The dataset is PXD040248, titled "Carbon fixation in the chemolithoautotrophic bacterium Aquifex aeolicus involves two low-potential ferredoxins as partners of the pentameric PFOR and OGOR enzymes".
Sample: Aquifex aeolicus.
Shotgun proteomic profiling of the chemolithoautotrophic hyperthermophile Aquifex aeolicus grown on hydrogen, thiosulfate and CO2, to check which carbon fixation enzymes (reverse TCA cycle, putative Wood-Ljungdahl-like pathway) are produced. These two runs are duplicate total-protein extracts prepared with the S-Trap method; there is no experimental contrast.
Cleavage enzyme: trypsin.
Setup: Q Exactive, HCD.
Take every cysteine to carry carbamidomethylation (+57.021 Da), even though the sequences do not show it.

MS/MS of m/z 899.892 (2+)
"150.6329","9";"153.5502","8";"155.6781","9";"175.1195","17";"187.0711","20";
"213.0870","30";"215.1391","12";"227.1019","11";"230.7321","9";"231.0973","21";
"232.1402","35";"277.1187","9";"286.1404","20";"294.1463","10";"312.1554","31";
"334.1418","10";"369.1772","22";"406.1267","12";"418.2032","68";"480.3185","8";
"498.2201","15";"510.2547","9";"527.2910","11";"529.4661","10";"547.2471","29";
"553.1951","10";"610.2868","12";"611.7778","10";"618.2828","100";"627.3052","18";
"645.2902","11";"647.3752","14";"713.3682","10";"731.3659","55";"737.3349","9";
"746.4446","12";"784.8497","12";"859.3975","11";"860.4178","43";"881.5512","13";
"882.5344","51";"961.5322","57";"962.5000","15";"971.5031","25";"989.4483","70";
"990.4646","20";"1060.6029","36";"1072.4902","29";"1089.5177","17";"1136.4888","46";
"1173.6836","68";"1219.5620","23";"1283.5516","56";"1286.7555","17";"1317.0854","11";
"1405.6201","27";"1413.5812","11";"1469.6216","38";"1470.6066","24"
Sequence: ETVGEFM[Oxidation]EEIAEGEGR
Confidence in the match: very strong
PTMs: oxidation on M7 | Calculated monoisotopic mass: 1797.7727 Da | Share of listed intensity explained: 60% | Bond coverage: 12 of 15 | From protein: Uncharacterized protein aq_142 (aq_142, O66537) | Location: 30-45 | Taxon: Aquifex aeolicus | Precursor neutral mass: 1797.769 Da
Fragment matches:
- 175.1195: y1
- 187.0711: int GE
- 213.0870: b2-H2O
- 231.0973: b2
- 232.1402: y2
- 277.1187: int EF
- 286.1404: int VGE
- 312.1554: b3-H2O
- 334.1418: int GEF
- 369.1772: b4-H2O
- 406.1267: int M[Oxidation]EE
- 418.2032: y4
- 498.2201: b5-H2O
- 547.2471: y5
- 553.1951: int EFM[Oxidation]E
- 618.2828: y6
- 645.2902: b6-H2O
- 731.3659: y7
- 784.8497: y14++
- 860.4178: y8
- 989.4483: y9
- 1072.4902: y10-CH4SO
- 1136.4888: y10
- 1219.5620: y11-CH4SO
- 1283.5516: y11
- 1405.6201: y13-CH4SO
- 1469.6216: y13